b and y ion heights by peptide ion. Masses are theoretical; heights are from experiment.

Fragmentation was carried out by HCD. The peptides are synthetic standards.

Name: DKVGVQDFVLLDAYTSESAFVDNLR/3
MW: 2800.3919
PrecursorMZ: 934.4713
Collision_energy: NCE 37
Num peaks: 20
175.1190 52 y1
244.1292 13 b2
288.2030 11 y2
343.1976 11 b3
402.2459 91 y3
499.2875 9 b5
517.2729 45 y4
616.3413 44 y5
627.3461 10 b6
742.3730 22 b7
763.4097 67 y6
834.4468 50 y7
889.4414 31 b8
921.4789 100 y8
988.5098 51 b9
1050.5215 48 y9
1101.5939 29 b10
1137.5535 58 y10
1238.6012 57 y11
1401.6644 21 y12

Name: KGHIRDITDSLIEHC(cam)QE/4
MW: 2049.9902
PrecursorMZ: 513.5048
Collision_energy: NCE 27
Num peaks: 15
148.0604 48 y1
354.2010 2 b6^2
375.2000 9 b10^3
436.1497 2 y3
518.7803 17 b9^2
539.2899 5 b14^3
562.2964 100 b10^2
573.2086 4 y4
592.6334 11 b15^3
618.8384 76 b11^2
635.3196 18 b16^3
675.3804 3 b12^2
702.2512 12 y5
739.9017 7 b13^2
815.3352 10 y6

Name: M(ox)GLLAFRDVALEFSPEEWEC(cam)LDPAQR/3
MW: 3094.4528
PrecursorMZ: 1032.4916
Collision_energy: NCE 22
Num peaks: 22
175.1190 5 y1
318.1482 6 b3
471.2674 100 y4
545.7893 7 b10^2
586.2944 56 y5
666.8527 43 b12^2
699.3784 7 y6
740.3868 17 b13^2
765.3381 64 y12^2
783.9029 27 b14^2
808.8541 20 y13^2
859.4091 35 y7
988.4517 35 y8
1019.5342 10 b9
1090.5714 7 b10
1174.5310 19 y9
1203.6554 24 b11
1303.5736 9 y10
1332.6980 9 b12
1479.7665 17 b13
1529.6689 29 y12
1566.7985 22 b14

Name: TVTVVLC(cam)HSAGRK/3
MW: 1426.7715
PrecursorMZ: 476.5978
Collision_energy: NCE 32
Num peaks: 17
147.1128 39 y1
201.1234 93 b2
302.1711 6 b3
328.1854 7 y6^2
360.2354 5 y3
408.2007 24 y7^2
431.2725 6 y4
464.7427 35 y8^2
514.2769 68 y9^2
518.3045 26 y5
563.8111 22 y10^2
614.3350 100 y11^2
655.3634 33 y6
663.8692 3 y12^2
815.3941 40 y7
928.4781 30 y8
1027.5465 20 y9

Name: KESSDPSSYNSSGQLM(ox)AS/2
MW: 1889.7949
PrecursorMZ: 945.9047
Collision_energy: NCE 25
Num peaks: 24
324.1224 53 y3
345.1768 3 b3
432.2089 7 b4
437.2065 32 y4
547.2358 89 b5
548.2331 9 b10^2
565.2650 3 y5
622.2865 9 y6
709.3185 11 y7
727.8051 19 b14^2
731.3206 21 b7
784.3472 46 b15^2
796.3505 23 y8
818.3527 25 b8
857.8649 79 b16^2
893.3834 100 b17^2
910.3935 20 y9
981.4160 24 b9
1073.4568 11 y10
1095.4589 17 b10
1160.4888 5 y11
1182.4910 13 b11
1269.5229 13 b12
1344.5736 19 y13